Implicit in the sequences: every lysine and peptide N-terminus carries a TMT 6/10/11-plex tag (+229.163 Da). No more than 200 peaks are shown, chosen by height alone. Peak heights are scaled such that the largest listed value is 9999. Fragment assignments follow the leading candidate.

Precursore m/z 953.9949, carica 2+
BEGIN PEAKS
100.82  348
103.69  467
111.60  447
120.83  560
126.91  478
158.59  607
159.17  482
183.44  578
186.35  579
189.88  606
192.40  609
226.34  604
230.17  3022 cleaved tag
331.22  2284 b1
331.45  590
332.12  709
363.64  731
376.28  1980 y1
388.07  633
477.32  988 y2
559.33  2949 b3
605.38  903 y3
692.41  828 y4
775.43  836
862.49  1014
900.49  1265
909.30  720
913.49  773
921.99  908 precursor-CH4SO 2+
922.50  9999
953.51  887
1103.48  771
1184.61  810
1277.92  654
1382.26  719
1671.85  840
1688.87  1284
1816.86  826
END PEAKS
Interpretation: TLDTTGYM[Oxidation]SSQTK
Est. probability: 0.99
Competing matches: n/a
Calculated mass: 1905.9759 Da
Explained intensity: 31%
Cleavages seen: 6 of 12
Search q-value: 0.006
Source protein: carnitine O-palmitoyltransferase (CPT1A, A0A8C0S023)
Species: Canis lupus
Order taken from the database: L2-D3, T4-S9

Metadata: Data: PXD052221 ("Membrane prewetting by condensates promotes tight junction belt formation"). Source organism: Canis lupus familiaris. Sample conditions: strain: MDCK-II. Proteins were subjected to digestion with trypsin. Measured on Orbitrap Fusion Lumos.